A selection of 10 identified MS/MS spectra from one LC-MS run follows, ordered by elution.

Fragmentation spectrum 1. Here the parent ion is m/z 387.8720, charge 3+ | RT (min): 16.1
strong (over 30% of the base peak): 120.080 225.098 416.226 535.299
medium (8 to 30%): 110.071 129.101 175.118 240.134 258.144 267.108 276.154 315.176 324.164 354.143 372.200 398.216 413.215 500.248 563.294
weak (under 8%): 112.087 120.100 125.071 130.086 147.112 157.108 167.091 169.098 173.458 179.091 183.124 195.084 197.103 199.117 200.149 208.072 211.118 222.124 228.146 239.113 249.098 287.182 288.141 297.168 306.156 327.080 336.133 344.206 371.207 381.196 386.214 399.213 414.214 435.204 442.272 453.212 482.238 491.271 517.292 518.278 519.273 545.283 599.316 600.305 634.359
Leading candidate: RASTFVSHEK [secure]
Identified fragments:
| m/z | ion |
|---|---|
| 120.080 | F immonium |
| 225.098 | int SH |
| 416.226 | b4 |
| 535.299 | a5 |
| 110.071 | H immonium |
| 129.101 | y1-H2O |
| 500.248 | y4 |
| 563.294 | b5 |
| 354.143 | int SHE |
| 398.216 | b4-H2O |
| 258.144 | y2-H2O |
| 267.108 | int HE |
| 413.215 | y3 |
| 315.176 | b3 |
| 276.154 | y2 |
| 324.164 | int VSH |
| 599.316 | y5 |
| 228.146 | b2 |
| 297.168 | b3-H2O |
| 197.103 | int SH-CO |
| 306.156 | int VSH-H2O |
| 336.133 | int SHE-H2O |
| 287.182 | a3 |
| 130.086 | y1-NH3 |
| 147.112 | y1 |
| 239.113 | int HE-CO |
| 249.098 | int HE-H2O |
| 200.149 | a2 |
| 211.118 | b2-NH3 |
| 453.212 | int VSHE |
| 545.283 | b5-H2O |
| 482.238 | y4-H2O |
| 112.087 | R-NH3 immonium |

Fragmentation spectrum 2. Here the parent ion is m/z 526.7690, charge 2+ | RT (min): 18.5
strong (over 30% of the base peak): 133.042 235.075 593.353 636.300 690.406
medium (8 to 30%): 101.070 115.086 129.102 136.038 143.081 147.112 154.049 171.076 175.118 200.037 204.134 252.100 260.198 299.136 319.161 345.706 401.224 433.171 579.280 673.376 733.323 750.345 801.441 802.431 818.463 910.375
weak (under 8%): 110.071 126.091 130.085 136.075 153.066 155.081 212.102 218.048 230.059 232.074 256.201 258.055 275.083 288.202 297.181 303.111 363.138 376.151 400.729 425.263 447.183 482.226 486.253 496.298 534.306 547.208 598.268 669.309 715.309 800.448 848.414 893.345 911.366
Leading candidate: SM(ox)QPPAHLR [secure]
Identified fragments:
| m/z | ion |
|---|---|
| 690.406 | y6 |
| 593.353 | y5 |
| 235.075 | b2 |
| 818.463 | y7 |
| 801.441 | y7-NH3 |
| 345.706 | y6++ |
| 299.136 | b3-CH4SO |
| 401.224 | y7-NH3++ |
| 175.118 | y1 |
| 101.070 | Q immonium |
| 171.076 | b2-CH4SO |
| 673.376 | y6-NH3 |
| 363.138 | b3 |
| 425.263 | y3 |
| 297.181 | y5++ |
| 110.071 | H immonium |
| 288.202 | y2 |
| 496.298 | y4 |
Another precursor seems to contribute: AAC(cam)NGPYDGK (2+, m/z 526.73): b2 143.081, y1 147.112, y2 204.134, b3 303.111, y3 319.161, y4 482.226, y5 579.280, y6 636.300, y7 750.345, y8 910.375

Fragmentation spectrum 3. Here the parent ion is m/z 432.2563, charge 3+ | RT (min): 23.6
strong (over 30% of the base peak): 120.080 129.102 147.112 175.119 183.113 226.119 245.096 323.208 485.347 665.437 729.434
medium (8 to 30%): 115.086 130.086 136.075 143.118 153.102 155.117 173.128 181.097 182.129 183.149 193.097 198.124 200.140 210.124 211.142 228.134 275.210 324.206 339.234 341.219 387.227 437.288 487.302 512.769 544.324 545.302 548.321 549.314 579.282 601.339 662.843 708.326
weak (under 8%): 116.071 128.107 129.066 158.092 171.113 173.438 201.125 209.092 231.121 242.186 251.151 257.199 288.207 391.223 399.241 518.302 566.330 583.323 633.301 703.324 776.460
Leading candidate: QVLPQPM(ox)PIKK [secure]
Identified fragments:
| m/z | ion |
|---|---|
| 129.102 | y1-H2O |
| 485.347 | y4 |
| 323.208 | b3-H2O |
| 665.437 | y6-CH4SO |
| 147.112 | y1 |
| 729.434 | y6 |
| 275.210 | y2 |
| 130.086 | y1-NH3 |
| 210.124 | b2-H2O |
| 341.219 | b3 |
| 200.140 | a2 |
| 228.134 | b2 |
| 548.321 | b5-H2O |
| 257.199 | y2-H2O |
| 566.330 | b5 |

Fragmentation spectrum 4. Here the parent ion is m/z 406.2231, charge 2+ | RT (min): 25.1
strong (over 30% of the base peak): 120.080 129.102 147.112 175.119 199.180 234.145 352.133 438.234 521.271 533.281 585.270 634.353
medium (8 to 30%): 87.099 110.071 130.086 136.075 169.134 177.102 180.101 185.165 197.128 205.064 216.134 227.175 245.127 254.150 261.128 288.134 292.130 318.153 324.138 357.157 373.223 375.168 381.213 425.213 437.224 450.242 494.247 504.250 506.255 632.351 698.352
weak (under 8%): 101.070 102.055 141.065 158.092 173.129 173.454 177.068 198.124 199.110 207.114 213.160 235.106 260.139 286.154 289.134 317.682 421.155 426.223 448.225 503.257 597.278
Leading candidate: IIM(ox)GFSK [secure]
Identified fragments:
| m/z | ion |
|---|---|
| 199.180 | a2 |
| 234.145 | y2 |
| 521.271 | y5-CH4SO |
| 129.102 | y1-H2O |
| 120.080 | F immonium |
| 438.234 | y4 |
| 634.353 | y6-CH4SO |
| 147.112 | y1 |
| 585.270 | y5 |
| 352.133 | int M(ox)GF |
| 216.134 | y2-H2O |
| 381.213 | y3 |
| 130.086 | y1-NH3 |
| 227.175 | b2 |
| 698.352 | y6 |
| 292.130 | int GFS |

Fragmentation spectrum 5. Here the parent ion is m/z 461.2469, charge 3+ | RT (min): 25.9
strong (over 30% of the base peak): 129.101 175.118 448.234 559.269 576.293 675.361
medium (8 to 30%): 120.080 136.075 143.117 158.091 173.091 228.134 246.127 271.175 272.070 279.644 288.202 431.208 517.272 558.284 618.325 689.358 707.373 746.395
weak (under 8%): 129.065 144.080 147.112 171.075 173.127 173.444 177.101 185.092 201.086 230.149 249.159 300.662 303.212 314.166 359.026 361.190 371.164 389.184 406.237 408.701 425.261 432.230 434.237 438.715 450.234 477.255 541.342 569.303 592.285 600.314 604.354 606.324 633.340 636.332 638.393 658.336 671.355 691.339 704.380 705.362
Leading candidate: TKGFTTAVQC(cam)LR [secure]
Identified fragments:
| m/z | ion |
|---|---|
| 576.293 | y4 |
| 175.118 | y1 |
| 448.234 | y3 |
| 675.361 | y5 |
| 559.269 | y4-NH3 |
| 120.080 | F immonium |
| 288.202 | y2 |
| 707.373 | b7 |
| 746.395 | y6 |
| 558.284 | y4-H2O |
| 271.175 | y2-NH3 |
| 618.325 | b6-H2O |
| 158.091 | y1-NH3 |
| 228.134 | int VQ |
| 689.358 | b7-H2O |
| 431.208 | y3-NH3 |
| 517.272 | b5-H2O |
| 173.091 | int TA |
| 636.332 | b6 |
| 230.149 | b2 |
| 434.237 | b4 |
| 658.336 | y5-NH3 |

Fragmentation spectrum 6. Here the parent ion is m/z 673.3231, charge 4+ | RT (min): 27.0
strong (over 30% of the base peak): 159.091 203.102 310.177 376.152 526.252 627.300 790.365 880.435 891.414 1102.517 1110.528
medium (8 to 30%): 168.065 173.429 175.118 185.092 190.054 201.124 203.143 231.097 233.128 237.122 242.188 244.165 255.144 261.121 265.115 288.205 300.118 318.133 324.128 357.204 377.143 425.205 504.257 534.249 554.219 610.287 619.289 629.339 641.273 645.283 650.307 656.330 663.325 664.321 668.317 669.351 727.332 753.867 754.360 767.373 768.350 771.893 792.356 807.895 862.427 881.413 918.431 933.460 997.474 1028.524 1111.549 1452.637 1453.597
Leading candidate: TEGEHSKEVIKPYDWTYTTDYK [secure]
Identified fragments:
| m/z | ion |
|---|---|
| 310.177 | y2 |
| 203.102 | a2 |
| 627.300 | y5 |
| 790.365 | y6 |
| 376.152 | int PYD |
| 526.252 | y4 |
| 891.414 | y7 |
| 159.091 | W immonium |
| 231.097 | b2 |
| 1452.637 | y11 |
| 425.205 | y3 |
| 318.133 | int TTD |
| 242.188 | int IK |
| 554.219 | b5 |
| 324.128 | int GEH |
| 300.118 | int TTD-H2O |

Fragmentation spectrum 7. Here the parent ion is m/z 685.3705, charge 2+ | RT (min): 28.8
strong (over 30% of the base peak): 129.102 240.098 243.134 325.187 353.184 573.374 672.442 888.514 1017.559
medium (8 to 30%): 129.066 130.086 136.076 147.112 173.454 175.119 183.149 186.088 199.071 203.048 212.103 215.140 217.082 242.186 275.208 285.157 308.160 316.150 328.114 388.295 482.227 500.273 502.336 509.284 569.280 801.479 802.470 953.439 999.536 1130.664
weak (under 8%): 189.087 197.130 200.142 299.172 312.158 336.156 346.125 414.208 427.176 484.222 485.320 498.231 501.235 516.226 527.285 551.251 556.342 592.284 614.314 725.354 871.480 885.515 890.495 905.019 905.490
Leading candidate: (pyro)-QQIESEVANLKK [secure]
Identified fragments:
| m/z | ion |
|---|---|
| 240.098 | b2 |
| 888.514 | y8 |
| 353.184 | b3 |
| 1017.559 | y9 |
| 325.187 | a3 |
| 129.102 | y1-H2O |
| 573.374 | y5 |
| 243.134 | int IE |
| 672.442 | y6 |
| 275.208 | y2 |
| 482.227 | b4 |
| 801.479 | y7 |
| 147.112 | y1 |
| 502.336 | y4 |
| 212.103 | a2 |
| 215.140 | int IE-CO |
| 388.295 | y3 |
| 999.536 | y9-H2O |
| 217.082 | int ES |
| 242.186 | int LK |
| 500.273 | y9-H2O++ |
| 130.086 | y1-NH3 |
| 509.284 | y9++ |
| 285.157 | int VAN |
| 186.088 | int AN |
| 328.114 | int ESE-H2O |
| 316.150 | int SEV |
| 199.071 | int ES-H2O |
| 189.087 | int ES-CO |
| 551.251 | b5-H2O |
| 556.342 | y5-NH3 |
| 299.172 | int ANL |
| 871.480 | y8-NH3 |
| 336.156 | b3-NH3 |
| 346.125 | int ESE |

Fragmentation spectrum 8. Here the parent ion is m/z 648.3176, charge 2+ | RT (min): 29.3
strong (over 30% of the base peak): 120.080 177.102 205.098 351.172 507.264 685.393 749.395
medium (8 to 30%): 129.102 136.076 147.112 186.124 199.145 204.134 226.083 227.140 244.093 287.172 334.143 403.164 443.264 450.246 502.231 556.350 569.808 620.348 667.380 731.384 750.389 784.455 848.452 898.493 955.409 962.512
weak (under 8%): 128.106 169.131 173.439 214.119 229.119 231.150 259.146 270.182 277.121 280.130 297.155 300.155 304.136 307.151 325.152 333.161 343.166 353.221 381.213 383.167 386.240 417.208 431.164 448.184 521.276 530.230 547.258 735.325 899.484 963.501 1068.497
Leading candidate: GFENVELGVM(ox)GK [secure]
Identified fragments:
| m/z | ion |
|---|---|
| 177.102 | a2 |
| 351.172 | y3 |
| 120.080 | F immonium |
| 205.098 | b2 |
| 507.264 | y5 |
| 685.393 | y7-CH4SO |
| 749.395 | y7 |
| 443.264 | y5-CH4SO |
| 620.348 | y6 |
| 287.172 | y3-CH4SO |
| 556.350 | y6-CH4SO |
| 204.134 | y2 |
| 129.102 | y1-H2O |
| 226.083 | int EN-H2O |
| 244.093 | int EN |
| 186.124 | y2-H2O |
| 334.143 | b3 |
| 731.384 | y7-H2O |
| 848.452 | y8 |
| 450.246 | y4 |
| 147.112 | y1 |
| 962.512 | y9 |
| 304.136 | int GVM(ox) |
| 547.258 | b5 |
| 214.119 | int NV |
| 343.166 | int ENV |
| 530.230 | b5-NH3 |
| 386.240 | y4-CH4SO |
| 277.121 | int FE |
| 448.184 | b4 |
| 325.152 | int ENV-H2O |
| 333.161 | y3-H2O |
| 300.155 | int ELG |
| 270.182 | int LGV |
| 431.164 | b4-NH3 |
| 229.119 | int VE |

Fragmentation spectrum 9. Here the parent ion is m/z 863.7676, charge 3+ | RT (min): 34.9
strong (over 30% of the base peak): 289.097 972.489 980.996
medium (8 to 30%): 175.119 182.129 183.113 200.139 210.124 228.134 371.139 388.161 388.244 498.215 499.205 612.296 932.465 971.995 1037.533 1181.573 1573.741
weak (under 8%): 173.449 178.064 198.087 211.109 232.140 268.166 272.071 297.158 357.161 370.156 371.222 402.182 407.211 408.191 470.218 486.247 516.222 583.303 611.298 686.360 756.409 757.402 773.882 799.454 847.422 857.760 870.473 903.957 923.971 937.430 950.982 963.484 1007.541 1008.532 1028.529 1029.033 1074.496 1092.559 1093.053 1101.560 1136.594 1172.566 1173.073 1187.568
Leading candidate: QVC(cam)QLPGLFC(cam)YAQHIASIDGRR [probable]
Identified fragments:
| m/z | ion |
|---|---|
| 980.996 | y17++ |
| 972.489 | y17-NH3++ |
| 289.097 | int C(cam)Q |
| 200.139 | a2 |
| 388.244 | y3 |
| 371.139 | b3-NH3 |
| 175.119 | y1 |
| 1181.573 | y20++ |
| 971.995 | y17-H2O++ |
| 1037.533 | y18++ |
| 498.215 | b4-H2O |
| 388.161 | b3 |
| 228.134 | b2 |
| 210.124 | b2-H2O |
| 499.205 | b4-NH3 |
| 932.465 | y16++ |
| 847.422 | y14++ |
| 1093.053 | y19-NH3++ |
| 402.182 | int C(cam)QL |
| 757.402 | y7-NH3 |
| 611.298 | b5-H2O |
| 1101.560 | y19++ |
| 1173.073 | y20-NH3++ |
| 1007.541 | y9-NH3 |
| 1029.033 | y18-NH3++ |
| 268.166 | int LPG |
| 773.882 | y13++ |
| 857.760 | parent-H2O+++ |
| 370.156 | b3-H2O |
| 516.222 | b4 |
| 903.957 | y15++ |
| 870.473 | y8-NH3 |
| 686.360 | y6-NH3 |
| 756.409 | y7-H2O |
| 371.222 | y3-NH3 |
| 1028.529 | y18-H2O++ |
| 211.109 | b2-NH3 |
| 1092.559 | y19-H2O++ |
| 486.247 | y4-NH3 |
| 1172.566 | y20-H2O++ |

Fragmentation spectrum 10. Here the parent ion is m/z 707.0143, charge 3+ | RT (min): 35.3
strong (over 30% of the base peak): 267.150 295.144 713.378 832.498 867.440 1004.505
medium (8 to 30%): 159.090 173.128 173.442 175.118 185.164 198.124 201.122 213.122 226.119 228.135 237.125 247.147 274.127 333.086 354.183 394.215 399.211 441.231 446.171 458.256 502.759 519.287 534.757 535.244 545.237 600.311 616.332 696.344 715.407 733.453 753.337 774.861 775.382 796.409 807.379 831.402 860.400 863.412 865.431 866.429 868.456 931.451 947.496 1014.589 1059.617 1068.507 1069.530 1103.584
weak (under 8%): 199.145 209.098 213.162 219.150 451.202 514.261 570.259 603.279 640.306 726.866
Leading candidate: FFVLC(cam)GDLVHAM(ox)PGTPWR [secure]
Identified fragments:
| m/z | ion |
|---|---|
| 267.150 | a2 |
| 295.144 | b2 |
| 713.378 | y6 |
| 1004.505 | y9-CH4SO |
| 796.409 | y7-CH4SO |
| 333.086 | int C(cam)GD |
| 534.757 | y9++ |
| 175.118 | y1 |
| 1068.507 | y9 |
| 446.171 | int LC(cam)GD |
| 394.215 | b3 |
| 931.451 | y8 |
| 860.400 | y7 |
| 502.759 | y9-CH4SO++ |
| 441.231 | y3-NH3 |
| 863.412 | y15++ |
| 458.256 | y3 |
| 1103.584 | y10-CH4SO |
| 831.402 | b15++ |
| 696.344 | y6-NH3 |
| 616.332 | y5 |
| 159.090 | W immonium |
| 726.866 | y13++ |

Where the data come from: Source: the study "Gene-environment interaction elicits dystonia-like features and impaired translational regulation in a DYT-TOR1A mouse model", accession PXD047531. The analysed material came from Mus musculus. Conditions of this sample: material: cerebral cortex; treatment: naive (no nerve injury); fraction: 5. Proteins were subjected to digestion with trypsin. Instrument: Orbitrap Fusion (fragmentation by HCD).